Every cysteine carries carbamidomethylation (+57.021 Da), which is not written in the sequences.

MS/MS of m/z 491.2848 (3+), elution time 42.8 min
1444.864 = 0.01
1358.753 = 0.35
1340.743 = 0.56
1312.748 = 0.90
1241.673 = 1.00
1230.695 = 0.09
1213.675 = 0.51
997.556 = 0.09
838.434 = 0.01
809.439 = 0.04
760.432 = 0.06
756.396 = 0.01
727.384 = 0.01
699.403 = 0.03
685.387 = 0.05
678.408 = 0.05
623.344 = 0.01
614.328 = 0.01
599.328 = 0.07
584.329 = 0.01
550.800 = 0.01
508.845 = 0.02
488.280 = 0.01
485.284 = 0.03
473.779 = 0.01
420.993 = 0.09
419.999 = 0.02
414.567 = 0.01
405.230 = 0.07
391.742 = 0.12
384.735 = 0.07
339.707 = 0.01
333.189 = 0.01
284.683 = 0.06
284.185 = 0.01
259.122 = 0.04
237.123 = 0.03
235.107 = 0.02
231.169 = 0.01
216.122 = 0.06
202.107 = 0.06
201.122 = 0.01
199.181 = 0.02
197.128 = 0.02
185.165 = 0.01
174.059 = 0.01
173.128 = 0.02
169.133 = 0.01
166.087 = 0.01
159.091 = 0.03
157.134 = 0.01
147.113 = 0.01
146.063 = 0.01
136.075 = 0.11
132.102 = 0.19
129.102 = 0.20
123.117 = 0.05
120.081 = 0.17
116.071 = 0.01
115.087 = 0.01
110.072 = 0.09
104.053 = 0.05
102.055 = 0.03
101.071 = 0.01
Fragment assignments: imm(Q) 101.071, imm(E) 102.055, imm(F) 120.081, y1 132.102, y2 231.169, b4 485.284, b6 599.328, y6 760.432, b9 997.556, y11-NH3 1213.675, y11 1230.695, b11 1241.673, a12 1312.748, b12 1340.743, y12 1358.753
Possible sequences:
#1 IQRSGGIERPFVL, 0.99
PTMs: none | Molecular formula: C66H110N20O18 | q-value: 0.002 | Taxon: Mus musculus | Neutral mass: 1470.833 Da | Order not shown by the fragments: R3-S4, E8-R9, P10-F11

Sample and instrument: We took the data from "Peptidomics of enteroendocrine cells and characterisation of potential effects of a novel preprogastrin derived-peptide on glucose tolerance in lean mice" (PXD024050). Organism(s): Mus musculus. No protease digestion was performed before the peptides were measured. The instrument was Q Exactive.